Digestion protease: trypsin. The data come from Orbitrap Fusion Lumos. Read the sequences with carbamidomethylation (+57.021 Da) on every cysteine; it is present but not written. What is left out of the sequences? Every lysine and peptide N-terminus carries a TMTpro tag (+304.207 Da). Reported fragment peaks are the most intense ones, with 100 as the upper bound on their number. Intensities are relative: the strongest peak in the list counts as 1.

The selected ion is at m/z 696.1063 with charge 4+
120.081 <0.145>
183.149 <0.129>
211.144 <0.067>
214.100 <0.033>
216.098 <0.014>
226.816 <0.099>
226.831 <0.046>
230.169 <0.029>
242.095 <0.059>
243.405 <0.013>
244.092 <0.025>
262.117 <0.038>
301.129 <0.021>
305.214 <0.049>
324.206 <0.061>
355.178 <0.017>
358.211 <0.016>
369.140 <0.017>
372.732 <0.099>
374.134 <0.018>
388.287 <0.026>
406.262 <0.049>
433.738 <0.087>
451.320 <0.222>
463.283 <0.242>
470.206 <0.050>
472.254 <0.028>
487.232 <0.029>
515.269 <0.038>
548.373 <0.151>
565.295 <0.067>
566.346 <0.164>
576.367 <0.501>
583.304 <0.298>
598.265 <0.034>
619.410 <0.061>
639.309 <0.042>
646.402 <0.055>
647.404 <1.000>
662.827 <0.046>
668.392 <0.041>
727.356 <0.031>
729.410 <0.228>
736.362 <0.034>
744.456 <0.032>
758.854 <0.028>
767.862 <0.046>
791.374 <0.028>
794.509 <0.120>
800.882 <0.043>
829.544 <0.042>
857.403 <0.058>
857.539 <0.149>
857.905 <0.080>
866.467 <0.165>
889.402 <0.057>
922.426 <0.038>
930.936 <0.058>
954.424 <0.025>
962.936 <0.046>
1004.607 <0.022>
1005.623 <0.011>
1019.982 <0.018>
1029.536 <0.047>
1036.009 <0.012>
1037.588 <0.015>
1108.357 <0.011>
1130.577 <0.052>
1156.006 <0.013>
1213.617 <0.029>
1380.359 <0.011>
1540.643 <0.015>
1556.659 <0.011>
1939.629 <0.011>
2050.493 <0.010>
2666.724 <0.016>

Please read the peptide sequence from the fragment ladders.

The precursor sits at m/z 696.1063 with charge 4+, so the neutral mass is 2780.396 Da.

In the y series, reading runs from the C-terminus and begins at water plus a proton (19.018):
y1 451.320: +432.302 = K(+304.21)
y2 566.346: +115.026 = D
y3 729.410: +163.064 = Y
y4 866.467: +137.057 = H
y5 1029.536: +163.069 = Y
y6 1130.577: +101.041 = T
The last y ion falls 1650.83 short of MH+, which corresponds to a stretch of undetermined residues

Reading from the N-terminal end, the b series starts at a proton (1.007):
b1 406.262: +405.255 = T with the terminal +304.21
b2 463.283: +57.021 = G
b3 576.367: +113.084 = L/I
b4 647.404: +71.037 = A
b5 744.456: +97.052 = P
b6 857.539: +113.083 = L/I
b7 1004.607: +147.068 = F

From b 1004.607, y 1130.577 and the neutral mass: 647.23 = a stretch of undetermined residues

What the steps support is TGLAPLF{647.23}TYHYDK; they leave the rest open. Leu and Ile weigh the same, so both are written L.

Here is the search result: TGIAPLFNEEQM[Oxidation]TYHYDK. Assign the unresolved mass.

647.23 Da is NEEQM[Oxidation], whose residues add up to 647.222.
Total: 2780.398 Da calculated, 2780.396 Da from the precursor.

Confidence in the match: confident
Identified fragments:
* 647.404 = b4
* 576.367 = b3
* 463.283 = b2
* 729.410 = y3
* 451.320 = y1
* 866.467 = y4
* 566.346 = y2
* 548.373 = a3
* 857.539 = b6
* 120.081 = imm F
* 183.149 = internal PL-CO
* 433.738 = y4²⁺
* 857.905 = y11-CH4SO²⁺ 13C
* 211.144 = internal PL
* 619.410 = a4
* 857.403 = y11-CH4SO²⁺
* 930.936 = y12-CH4SO²⁺
* 889.402 = y11²⁺
* 1130.577 = y6
* 406.262 = b1
* 305.214 = cleaved tag
* 1029.536 = y5
* 767.862 = y9²⁺
* 962.936 = y12²⁺
* 639.309 = y7²⁺
* 829.544 = a6
* 515.269 = y5²⁺
* 262.117 = internal FN
* 744.456 = b5
* 1213.617 = y7-CH4SO
* 758.854 = y9-H2O²⁺
* 472.254 = internal PLFN
* 244.092 = internal NE
* 954.424 = y12-NH3²⁺
* 1004.607 = b7
* 301.129 = internal YH
* 358.211 = internal PLF
* 216.098 = internal NE-CO